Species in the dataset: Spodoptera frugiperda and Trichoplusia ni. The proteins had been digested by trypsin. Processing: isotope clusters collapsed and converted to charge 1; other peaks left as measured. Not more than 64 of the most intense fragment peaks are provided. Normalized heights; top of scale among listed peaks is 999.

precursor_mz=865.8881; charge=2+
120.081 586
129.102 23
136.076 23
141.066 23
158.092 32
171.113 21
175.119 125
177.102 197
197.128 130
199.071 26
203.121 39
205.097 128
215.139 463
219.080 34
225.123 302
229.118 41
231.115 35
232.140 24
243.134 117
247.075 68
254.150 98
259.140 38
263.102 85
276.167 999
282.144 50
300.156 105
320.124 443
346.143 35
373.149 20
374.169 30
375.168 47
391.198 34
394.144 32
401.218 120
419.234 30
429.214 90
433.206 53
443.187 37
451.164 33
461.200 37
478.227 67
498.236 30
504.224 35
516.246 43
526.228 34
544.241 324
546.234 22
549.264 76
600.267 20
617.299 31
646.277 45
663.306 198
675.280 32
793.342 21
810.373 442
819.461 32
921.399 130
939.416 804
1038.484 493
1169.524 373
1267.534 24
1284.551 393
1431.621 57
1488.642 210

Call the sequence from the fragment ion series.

The precursor ion (m/z 865.8881, charge 2+) has a neutral mass of 1729.762 Da.

Stepping through the y ions from the C-terminus, beginning from water plus a proton (19.018):
y1 175.119: +156.101 = R
y2 276.167: +101.048 = T
y3 391.198: +115.031 = D
y4 478.227: +87.029 = S
y5 549.264: +71.037 = A
y6 663.306: +114.042 = N
y7 810.373: +147.067 = F
y8 939.416: +129.043 = E
y9 1038.484: +99.068 = V
y10 1169.524: +131.040 = M
y11 1284.551: +115.027 = D
y12 1431.621: +147.070 = F
y13 1488.642: +57.021 = G
Between the last y ion and the whole peptide (MH+): 242.13 = a gap consistent with E + L/I, or K + N

The b ions, taken from the N-terminus, build up from a proton (1.007):
b2 243.134: +242.127 = a gap consistent with E + L/I, or K + N
b3 300.156: +57.022 = G
b? 921.399: +621.243 = a gap (residues unknown)

Combined: [242.127]GFDMVEFNASDTR. These steps give only the mass of each gap.

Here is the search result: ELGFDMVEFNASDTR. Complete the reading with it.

The gap of 242.127 is EL, calculated 242.127.
The whole peptide comes to 1729.762 Da, against 1729.762 measured.

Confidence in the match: firm, 99%
Ion assignments: 120.081 is immonium F, 158.092 is y1-NH3, 171.113 is int LG, 175.119 is y1, 177.102 is int GF-CO, 203.121 is int MV-CO, 205.097 is int GF, 215.139 is a2, 219.080 is int DM-CO, 225.123 is b2-H2O, 229.118 is int VE, 231.115 is int MV, 243.134 is b2, 247.075 is int DM, 259.140 is y2-NH3, 263.102 is int FD, 276.167 is y2, 282.144 is b3-H2O, 300.156 is b3, 320.124 is int GFD, 346.143 is int DMV, 374.169 is y3-NH3, 391.198 is y3, 394.144 is int FDM, 429.214 is b4-H2O, 433.206 is int LGFD, 451.164 is int GFDM, 461.200 is y4-NH3, 478.227 is y4, 544.241 is b5-H2O, 549.264 is y5, 646.277 is y6-NH3, 663.306 is y6, 675.280 is b6-H2O, 793.342 is y7-NH3, 810.373 is y7, 921.399 is b8, 939.416 is y8, 1038.484 is y9, 1169.524 is y10, 1267.534 is y11-NH3, 1284.551 is y11, 1431.621 is y12, 1488.642 is y13